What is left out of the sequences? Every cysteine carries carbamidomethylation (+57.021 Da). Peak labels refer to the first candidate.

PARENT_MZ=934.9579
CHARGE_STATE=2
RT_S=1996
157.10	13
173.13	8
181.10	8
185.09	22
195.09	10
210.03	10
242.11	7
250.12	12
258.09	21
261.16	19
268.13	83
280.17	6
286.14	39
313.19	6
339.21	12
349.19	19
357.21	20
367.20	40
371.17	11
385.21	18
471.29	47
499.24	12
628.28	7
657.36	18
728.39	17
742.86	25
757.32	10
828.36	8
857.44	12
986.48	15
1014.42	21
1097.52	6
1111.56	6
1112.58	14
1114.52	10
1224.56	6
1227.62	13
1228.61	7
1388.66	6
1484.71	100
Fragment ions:
y3 +GGK: 261.16
y5 +PL: 471.29
y7 +GE: 657.36
y8 +A: 728.39
y9 +E: 857.44
y10 +E: 986.48
y12 +LQ: 1227.62
y14 +PC: 1484.71
y14^2+: 742.86
b2 +SP: 185.09
b3 +T: 286.14
b4 +V: 385.21
y4-NH3: 357.21
y11-NH3: 1097.52
b3-H2O: 268.13
b4-H2O: 367.20
a2: 157.10
int. PC: 258.09
int. PCL: 371.17
int. PCLQ: 499.24
int. PCLQE: 628.28
int. PCLQEE: 757.32
Best candidate: SPTVPCLQEEAGEPLGGK (secure, 99%)
PTMs: only the fixed ones
Theoretical neutral mass: 1867.8986 Da
Matched intensity: 76%
Cleavages seen: 10 of 17
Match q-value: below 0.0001
From protein: Pleckstrin homology domain-containing family G member 3 (PLEKHG3, A1L390)
Location: 962-979
Observed mass: 1867.901 Da

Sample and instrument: The sample was sourced from Homo sapiens. Conditions of this sample: strain: HEK293T; material: cells; genotype: overexpression of GFP-USF2; treatment: GFP-Trap pull-down (bait GFP-USF2); extract: GFP-Trap eluate. Protease used: trypsin. The mass spectrometer used was Orbitrap Exploris 240, with HCD as the fragmentation method.